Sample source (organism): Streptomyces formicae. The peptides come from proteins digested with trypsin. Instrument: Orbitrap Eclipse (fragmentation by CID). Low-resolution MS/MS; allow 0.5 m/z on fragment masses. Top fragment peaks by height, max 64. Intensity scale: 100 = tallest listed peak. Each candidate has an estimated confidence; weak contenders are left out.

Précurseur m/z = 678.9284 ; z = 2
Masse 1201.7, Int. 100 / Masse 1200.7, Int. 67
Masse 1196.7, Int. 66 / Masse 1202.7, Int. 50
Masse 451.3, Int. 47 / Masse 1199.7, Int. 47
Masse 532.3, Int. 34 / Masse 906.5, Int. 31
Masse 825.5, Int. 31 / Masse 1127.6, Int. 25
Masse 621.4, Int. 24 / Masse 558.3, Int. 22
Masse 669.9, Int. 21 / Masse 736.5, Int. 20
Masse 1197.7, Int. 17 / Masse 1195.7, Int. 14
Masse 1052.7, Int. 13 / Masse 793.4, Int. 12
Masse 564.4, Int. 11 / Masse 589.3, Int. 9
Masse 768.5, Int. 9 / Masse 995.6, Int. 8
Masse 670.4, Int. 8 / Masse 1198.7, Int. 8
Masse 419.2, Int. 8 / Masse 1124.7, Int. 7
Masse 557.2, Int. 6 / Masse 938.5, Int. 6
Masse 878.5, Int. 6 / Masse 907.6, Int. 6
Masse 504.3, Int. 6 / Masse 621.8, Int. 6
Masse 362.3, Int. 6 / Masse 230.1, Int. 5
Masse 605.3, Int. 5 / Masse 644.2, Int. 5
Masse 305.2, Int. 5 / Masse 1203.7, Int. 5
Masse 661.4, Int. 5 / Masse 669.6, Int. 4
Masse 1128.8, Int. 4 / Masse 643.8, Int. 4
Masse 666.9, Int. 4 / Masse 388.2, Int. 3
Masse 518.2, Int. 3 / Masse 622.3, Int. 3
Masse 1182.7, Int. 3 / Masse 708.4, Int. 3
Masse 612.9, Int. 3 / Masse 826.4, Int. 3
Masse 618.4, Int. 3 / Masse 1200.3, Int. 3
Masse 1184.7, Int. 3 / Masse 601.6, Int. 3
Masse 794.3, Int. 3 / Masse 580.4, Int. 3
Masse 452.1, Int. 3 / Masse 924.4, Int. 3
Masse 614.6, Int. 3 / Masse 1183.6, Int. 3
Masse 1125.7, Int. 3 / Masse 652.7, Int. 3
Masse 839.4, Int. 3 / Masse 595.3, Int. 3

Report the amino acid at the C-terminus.
K, that is, lysine.

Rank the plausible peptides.
(tmtpro)-GGLGFGLK(tmtpro) (99%)

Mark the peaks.
| m/z | ion |
|---|---|
| 451.3 | y1 |
| 532.3 | b3 |
| 906.5 | b7 |
| 825.5 | y5 |
| 621.4 | y3 |
| 669.9 | p-H2O++ |
| 736.5 | b5 |
| 793.4 | b6 |
| 564.4 | y2 |
| 589.3 | b4 |
| 768.5 | y4 |
| 995.6 | y7 |
| 419.2 | b2 |
| 938.5 | y6 |
| 878.5 | a7 |
| 907.6 | b7 isotope |
| 504.3 | a3 |
| 362.3 | b1 |
| 708.4 | a5 |
| 826.4 | y5 isotope |
| 794.3 | b6 isotope |
| 452.1 | y1 isotope |

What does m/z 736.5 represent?
m/z 736.5 corresponds to b5, i.e. the first 5 residues (GGLGF), charge 1+.